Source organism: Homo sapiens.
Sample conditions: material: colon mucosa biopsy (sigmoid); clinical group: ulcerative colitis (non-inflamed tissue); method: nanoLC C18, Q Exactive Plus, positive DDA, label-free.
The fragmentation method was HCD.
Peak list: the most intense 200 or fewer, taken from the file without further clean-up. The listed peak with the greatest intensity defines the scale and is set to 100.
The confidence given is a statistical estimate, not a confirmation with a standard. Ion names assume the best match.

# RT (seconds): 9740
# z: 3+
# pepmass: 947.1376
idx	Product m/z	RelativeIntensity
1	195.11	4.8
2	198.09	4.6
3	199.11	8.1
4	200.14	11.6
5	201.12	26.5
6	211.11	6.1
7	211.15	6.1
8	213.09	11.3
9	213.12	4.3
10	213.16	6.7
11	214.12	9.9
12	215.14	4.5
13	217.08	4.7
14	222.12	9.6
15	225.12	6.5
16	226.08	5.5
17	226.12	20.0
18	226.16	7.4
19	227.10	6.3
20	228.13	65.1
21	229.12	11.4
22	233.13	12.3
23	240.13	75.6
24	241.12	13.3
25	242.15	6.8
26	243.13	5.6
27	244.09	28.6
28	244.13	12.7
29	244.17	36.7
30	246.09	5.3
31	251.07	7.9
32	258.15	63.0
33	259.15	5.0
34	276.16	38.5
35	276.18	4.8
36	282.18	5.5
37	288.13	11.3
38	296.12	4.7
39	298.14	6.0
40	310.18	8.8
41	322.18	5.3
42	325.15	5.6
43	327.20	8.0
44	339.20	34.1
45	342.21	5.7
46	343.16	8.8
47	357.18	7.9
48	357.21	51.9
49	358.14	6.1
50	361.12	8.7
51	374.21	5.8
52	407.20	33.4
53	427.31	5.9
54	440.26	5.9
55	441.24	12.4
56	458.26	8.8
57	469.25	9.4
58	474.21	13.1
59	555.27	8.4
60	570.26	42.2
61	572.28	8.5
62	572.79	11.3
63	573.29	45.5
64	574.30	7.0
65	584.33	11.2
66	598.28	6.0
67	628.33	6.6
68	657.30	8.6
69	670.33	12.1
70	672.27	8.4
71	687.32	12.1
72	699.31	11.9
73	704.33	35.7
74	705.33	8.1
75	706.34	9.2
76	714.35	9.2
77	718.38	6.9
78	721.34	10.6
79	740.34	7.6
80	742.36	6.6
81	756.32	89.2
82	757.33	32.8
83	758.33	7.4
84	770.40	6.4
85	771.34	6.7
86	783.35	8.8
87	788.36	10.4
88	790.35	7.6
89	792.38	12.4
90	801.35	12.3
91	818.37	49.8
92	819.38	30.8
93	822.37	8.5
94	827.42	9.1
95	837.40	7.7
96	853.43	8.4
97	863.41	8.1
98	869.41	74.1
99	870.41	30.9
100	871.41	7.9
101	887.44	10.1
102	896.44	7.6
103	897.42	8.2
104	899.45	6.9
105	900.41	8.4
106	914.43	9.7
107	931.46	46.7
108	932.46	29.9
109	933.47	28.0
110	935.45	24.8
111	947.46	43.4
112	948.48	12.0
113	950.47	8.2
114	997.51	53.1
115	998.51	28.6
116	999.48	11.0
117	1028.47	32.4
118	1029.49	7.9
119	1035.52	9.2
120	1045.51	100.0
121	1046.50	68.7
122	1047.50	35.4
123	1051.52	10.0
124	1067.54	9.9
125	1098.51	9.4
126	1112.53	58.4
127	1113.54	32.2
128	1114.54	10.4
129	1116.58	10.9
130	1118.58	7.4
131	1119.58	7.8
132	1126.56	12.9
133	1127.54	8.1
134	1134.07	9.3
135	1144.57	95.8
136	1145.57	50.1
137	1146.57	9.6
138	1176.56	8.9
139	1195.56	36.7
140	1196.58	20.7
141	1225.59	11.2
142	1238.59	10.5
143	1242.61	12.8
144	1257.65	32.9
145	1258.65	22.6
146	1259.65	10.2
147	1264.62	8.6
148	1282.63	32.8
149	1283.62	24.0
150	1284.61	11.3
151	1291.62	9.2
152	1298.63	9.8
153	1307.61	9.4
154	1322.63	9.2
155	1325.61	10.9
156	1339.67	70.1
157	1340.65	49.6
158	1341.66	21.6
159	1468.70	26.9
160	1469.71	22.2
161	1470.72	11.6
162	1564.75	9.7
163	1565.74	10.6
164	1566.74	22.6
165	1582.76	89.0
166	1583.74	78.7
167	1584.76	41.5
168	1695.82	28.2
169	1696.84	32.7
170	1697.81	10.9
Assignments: 200.14 (int. NL-CO); 201.12 (int. VT); 211.11 (int. EV-H2O); 213.16 (int. VI); 214.12 (int. NV); 217.08 (int. TD); 226.08 (int. NE-H2O); 228.13 (int. NL); 229.12 (int. EV); 240.13 (b2-H2O); 241.12 (b2-NH3); 244.09 (int. NE); 244.13 (int. DK); 246.09 (int. MN); 258.15 (b2); 259.15 (b2 iso1); 276.16 (y2); 327.20 (int. LNV); 339.20 (b3-H2O); 343.16 (int. GGID); 357.18 (int. INE); 357.21 (b3); 358.14 (int. NEGG); 361.12 (int. DMN); 407.20 (y3); 440.26 (b4-H2O); 441.24 (b4-NH3); 458.26 (b4); 555.27 (b5-H2O); 570.26 (y4); 572.79 (b10++); 573.29 (b5); 574.30 (b5 iso1); 670.33 (y12++); 687.32 (b6-NH3); 699.31 (y5); 704.33 (b6); 705.33 (b6 iso1); 742.36 (b13-NH3++); 756.32 (y6); 757.33 (y6 iso1); 758.33 (y6 iso2); 783.35 (y14-NH3++); 801.35 (b7-NH3); 818.37 (b7); 819.38 (b7 iso1); 869.41 (y7); 870.41 (y7 iso1); 914.43 (b8-NH3); 931.46 (b8); 932.46 (b8 iso1); 933.47 (b8 iso2); 997.51 (y8); 998.51 (y8 iso1); 1028.47 (b9-NH3); 1045.51 (b9); 1046.50 (b9 iso1); 1047.50 (b9 iso2); 1112.53 (y9); 1113.54 (y9 iso1); 1114.54 (y9 iso2); 1116.58 (a10); 1126.56 (b10-H2O); 1127.54 (b10-NH3); 1134.07 (y20++); 1144.57 (b10); 1145.57 (b10 iso1); 1146.57 (b10 iso2); 1225.59 (y10); 1257.65 (b11); 1258.65 (b11 iso1); 1259.65 (b11 iso2); 1264.62 (y11-H2O); 1282.63 (y11); 1283.62 (y11 iso1); 1291.62 (y23++); 1322.63 (y12-NH3); 1339.67 (y12); 1468.70 (y13); 1469.71 (y13 iso1); 1470.72 (y13 iso2); 1564.75 (y14-H2O); 1565.74 (y14-NH3); 1582.76 (y14); 1695.82 (y15)
Top hit: KEVTDMNLNVINEGGIDKLGEYMEK - 99%
Chemical formula: C121H199N31O43S2
Taxon: Homo sapiens
Observed mass: 2838.391 Da